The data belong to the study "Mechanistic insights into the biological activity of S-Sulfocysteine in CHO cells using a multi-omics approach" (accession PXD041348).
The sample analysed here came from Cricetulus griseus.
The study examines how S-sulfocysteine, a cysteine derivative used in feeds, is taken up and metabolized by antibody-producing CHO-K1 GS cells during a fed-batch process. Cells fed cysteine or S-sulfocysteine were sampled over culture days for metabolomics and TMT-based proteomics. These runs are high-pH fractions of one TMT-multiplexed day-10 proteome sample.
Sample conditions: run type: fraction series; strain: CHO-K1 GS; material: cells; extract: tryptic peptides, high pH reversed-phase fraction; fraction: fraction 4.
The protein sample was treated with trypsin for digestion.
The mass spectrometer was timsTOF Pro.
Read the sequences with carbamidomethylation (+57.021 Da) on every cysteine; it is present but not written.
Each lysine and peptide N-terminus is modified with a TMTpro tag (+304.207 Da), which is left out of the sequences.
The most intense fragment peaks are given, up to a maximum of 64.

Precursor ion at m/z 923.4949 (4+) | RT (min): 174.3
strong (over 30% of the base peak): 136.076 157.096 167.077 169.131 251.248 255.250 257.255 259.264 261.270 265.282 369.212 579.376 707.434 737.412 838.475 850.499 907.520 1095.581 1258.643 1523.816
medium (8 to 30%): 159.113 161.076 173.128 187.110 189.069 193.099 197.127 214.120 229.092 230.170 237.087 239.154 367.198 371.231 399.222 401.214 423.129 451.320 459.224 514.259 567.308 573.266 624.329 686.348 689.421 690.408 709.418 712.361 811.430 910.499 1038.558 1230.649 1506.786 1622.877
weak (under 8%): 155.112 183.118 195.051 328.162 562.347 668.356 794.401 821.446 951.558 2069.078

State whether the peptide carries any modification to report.
No modifications to list.

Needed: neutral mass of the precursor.
Applying (m/z − 1.00728) × 4 yields 3689.950 Da.

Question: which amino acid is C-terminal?
Lysine (K).

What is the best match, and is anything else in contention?
FDGILGMGYPSISVNNVVPVFDNLMQQK (confidence 99%)

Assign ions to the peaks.
451.320: y1
579.376: y2
707.434: y3
838.475: y4
951.558: y5
1523.816: y10
1622.877: y11
567.308: b2
624.329: b3
737.412: b4
850.499: b5
907.520: b6
1038.558: b7
1095.581: b8
1258.643: b9
2069.078: b17
562.347: y2-NH3
689.421: y3-H2O
690.408: y3-NH3
821.446: y4-NH3
1506.786: y10-NH3
709.418: a4
1230.649: a9
328.162: int(VNN)
399.222: int(DGIL)
459.224: int(PVFD)
573.266: int(PVFDN)
686.348: int(PVFDNL)
136.076: Y immonium

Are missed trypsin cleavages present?
No.

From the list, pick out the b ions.
b2, b3, b4, b5, b6, b7, b8, b9 and b17.